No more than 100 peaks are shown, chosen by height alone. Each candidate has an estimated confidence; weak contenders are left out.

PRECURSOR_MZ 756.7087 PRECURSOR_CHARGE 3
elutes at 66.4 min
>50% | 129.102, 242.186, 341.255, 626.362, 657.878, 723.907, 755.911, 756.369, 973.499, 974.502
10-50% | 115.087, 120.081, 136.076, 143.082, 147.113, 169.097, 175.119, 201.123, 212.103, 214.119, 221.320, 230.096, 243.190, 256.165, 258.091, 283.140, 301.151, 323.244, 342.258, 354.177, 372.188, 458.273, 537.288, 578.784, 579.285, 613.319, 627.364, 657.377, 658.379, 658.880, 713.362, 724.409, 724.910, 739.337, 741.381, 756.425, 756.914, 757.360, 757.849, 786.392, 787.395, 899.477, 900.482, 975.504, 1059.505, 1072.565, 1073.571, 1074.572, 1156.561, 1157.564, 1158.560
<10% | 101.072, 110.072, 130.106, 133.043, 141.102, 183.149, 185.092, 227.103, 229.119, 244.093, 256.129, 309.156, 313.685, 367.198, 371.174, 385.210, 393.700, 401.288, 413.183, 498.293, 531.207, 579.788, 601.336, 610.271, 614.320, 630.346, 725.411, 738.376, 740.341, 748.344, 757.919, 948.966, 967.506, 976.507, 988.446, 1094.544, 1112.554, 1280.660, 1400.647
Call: AAASAPSSLLDQPC[Carbamidomethyl]LC[Carbamidomethyl]PAPSVR [confident]
Mods: carbamidomethylation on C14 and carbamidomethylation on C16
Formula: C95H158N28O32S2
Theoretical neutral mass: 2267.1038 Da
Bonds covered: 11 of 21
Matched peaks: 101.07 [immonium Q]; 115.09 [a2]; 133.04 [immonium C(cam)]; 143.08 [b2]; 175.12 [y1]; 214.12 [b3]; 256.13 [internal-SAP]; 283.14 [b4-H2O]; 301.15 [b4]; 313.69 [y6(2+)]; 354.18 [b5-H2O]; 371.17 [internal-PC[Carbamidomethyl]L]; 372.19 [b5]; 385.21 [internal-PSSL]; 393.70 [y7(2+)]; 458.27 [y4]; 498.29 [internal-PSSLL]; 531.21 [internal-PC[Carbamidomethyl]LC[Carbamidomethyl]]; 578.78 [y10(2+)]; 579.29 [y10(2+) iso1]; 579.79 [y10(2+) iso2]; 613.32 [internal-PSSLLD]; 614.32 [internal-PSSLLD iso1]; 626.36 [y6]; 627.36 [y6 iso1]; 738.38 [b9-H2O]; 786.39 [y7]; 787.40 [y7 iso1]; 899.48 [y8]; 900.48 [y8 iso1]; 948.97 [y17(2+)]; 1059.51 [y9]; 1094.54 [b12-H2O]; 1112.55 [b12]; 1156.56 [y10]; 1157.56 [y10 iso1]; 1158.56 [y10 iso2]

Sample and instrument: Species sampled: Homo sapiens. The sample: material: bladder tissue; method: LC-MS/MS, Q Exactive HF. Protein digestion was performed with trypsin. Fragmentation: HCD.